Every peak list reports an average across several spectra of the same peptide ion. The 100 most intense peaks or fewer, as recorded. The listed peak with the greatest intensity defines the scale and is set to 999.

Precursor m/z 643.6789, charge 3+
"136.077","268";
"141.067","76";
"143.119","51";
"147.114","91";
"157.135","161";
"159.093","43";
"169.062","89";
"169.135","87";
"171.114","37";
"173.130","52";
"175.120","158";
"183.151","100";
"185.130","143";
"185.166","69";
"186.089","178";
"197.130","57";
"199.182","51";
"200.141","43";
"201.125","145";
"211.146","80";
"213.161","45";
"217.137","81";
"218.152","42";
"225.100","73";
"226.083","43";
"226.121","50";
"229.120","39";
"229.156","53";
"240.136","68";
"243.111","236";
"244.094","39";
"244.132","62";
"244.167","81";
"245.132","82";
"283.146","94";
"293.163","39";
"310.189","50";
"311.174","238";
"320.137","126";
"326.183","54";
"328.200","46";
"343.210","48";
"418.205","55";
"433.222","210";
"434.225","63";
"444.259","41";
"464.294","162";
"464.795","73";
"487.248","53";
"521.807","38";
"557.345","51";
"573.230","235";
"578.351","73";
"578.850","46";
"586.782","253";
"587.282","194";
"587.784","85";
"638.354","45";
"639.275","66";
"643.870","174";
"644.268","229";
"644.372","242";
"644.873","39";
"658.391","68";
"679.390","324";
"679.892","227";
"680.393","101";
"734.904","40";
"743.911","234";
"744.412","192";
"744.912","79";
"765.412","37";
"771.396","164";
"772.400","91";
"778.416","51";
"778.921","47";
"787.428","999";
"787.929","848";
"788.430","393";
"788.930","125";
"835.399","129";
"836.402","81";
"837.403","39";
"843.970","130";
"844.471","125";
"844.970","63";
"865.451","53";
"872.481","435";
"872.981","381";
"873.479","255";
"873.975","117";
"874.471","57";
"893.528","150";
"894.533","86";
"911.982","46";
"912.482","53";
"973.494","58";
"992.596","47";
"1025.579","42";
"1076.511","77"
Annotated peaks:
- y1 +R, 175.12
- y3 +PA, 343.21
- y4 +T, 444.26
- y5 +L, 557.35
- y6 +T, 658.39
- y8++ +RL, 464.29
- y9++ +D, 521.81
- y10++ +L, 578.35
- y12++ +AM, 679.39
- y13++ +E, 743.91
- y14++ +S, 787.43
- y15++ +L, 843.97
- y16++ +G, 872.48
- b2 +AN, 186.09
- b3 +G, 243.11
- y3-NH3, 326.18
- y9-NH3, 1025.58
- y14-H2O++, 778.42
- b2-NH3, 169.06
- b3-H2O, 225.10
- b3-NH3, 226.08
- GL-CO internal, 143.12
- GL internal, 171.11
- LS-CO internal, 173.13
- LS internal, 201.13
- ML-CO internal, 217.14
- LD internal, 229.12
- ML internal, 245.13
- y8++ 13C, 464.80
- y10++ 13C, 578.85
- y12++ 13C, 679.89
- y12++ 13C2, 680.39
- y13++ 13C, 744.41
- y13++ 13C2, 744.91
- y14-H2O++ 13C, 778.92
- y14++ 13C, 787.93
- y14++ 13C2, 788.43
- y14++ 13C3, 788.93
- y15++ 13C, 844.47
- y15++ 13C2, 844.97
- y16++ 13C, 872.98
- y16++ 13C2, 873.48
- y16++ 13C3, 873.98
Assignment: ANGLSEAMLDRLTLTPAR (0.99)
PTMs: none
Monoisotopic mass: 1928.0149 Da
Share of listed intensity explained: 57%

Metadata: Sample species: Escherichia coli. Fragmentation | HCD.